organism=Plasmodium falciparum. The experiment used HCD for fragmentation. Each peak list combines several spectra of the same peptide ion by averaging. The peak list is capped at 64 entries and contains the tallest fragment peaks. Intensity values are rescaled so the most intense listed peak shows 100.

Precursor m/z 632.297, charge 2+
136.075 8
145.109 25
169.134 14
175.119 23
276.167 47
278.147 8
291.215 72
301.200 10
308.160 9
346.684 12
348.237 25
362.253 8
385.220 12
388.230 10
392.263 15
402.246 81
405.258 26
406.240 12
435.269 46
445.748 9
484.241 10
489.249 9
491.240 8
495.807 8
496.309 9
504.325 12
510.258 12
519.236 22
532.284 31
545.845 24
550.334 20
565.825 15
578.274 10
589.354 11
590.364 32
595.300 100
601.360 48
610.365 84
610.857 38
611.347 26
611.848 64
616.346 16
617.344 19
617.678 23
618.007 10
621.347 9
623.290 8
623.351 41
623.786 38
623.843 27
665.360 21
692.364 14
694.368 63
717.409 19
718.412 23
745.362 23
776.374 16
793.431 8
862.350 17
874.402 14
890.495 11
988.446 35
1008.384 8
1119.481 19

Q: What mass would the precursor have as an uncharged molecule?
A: By the relation M = (m/z − 1.00728) × 2, M is 1262.579 Da.

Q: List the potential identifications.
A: [+144.1021]-MNENNDNIR
Certainty: confident

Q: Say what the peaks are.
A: 145.109 (whole tag); 175.119 (y1); 385.220 (y3-NH3); 402.246 (y3); 491.240 (a3); 519.236 (b3); 623.290 (precursor-H2O²⁺); 623.786 (precursor-NH3²⁺); 745.362 (y6); 862.350 (b6); 874.402 (y7); 988.446 (y8)

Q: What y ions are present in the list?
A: y1, y3, y6, y7 and y8.